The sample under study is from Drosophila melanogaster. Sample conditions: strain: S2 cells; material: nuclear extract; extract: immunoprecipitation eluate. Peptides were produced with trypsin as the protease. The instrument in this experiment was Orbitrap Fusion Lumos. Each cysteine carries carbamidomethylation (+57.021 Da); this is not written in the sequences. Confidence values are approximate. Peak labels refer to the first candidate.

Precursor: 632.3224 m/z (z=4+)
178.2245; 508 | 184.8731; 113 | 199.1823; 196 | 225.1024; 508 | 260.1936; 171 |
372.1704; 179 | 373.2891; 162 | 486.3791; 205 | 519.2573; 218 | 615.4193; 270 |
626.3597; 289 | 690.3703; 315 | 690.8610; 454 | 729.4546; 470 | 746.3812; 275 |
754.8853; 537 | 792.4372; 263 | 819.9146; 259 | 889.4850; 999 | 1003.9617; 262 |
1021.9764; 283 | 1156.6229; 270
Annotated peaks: 225.10 -> b2; 260.19 -> y2; 372.17 -> b3; 373.29 -> y3; 486.38 -> y4; 519.26 -> b10++; 615.42 -> y5; 690.37 -> b13++; 729.45 -> y6; 746.38 -> b14-NH3++; 754.89 -> b14++; 889.49 -> y7
Best match: SHFSSIGALHLTQEECNEILIK
Conf.: 90%
PTMs: only the fixed ones
Elemental formula: C110H176N30O36S
Precursor mass error: +0.8 ppm
Cleavages seen: 11 of 21
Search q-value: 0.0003
Neutral mass: 2525.260 Da
Residues whose order the peaks leave open: S1-H2, S4-H10, L11-Q13, I21-K22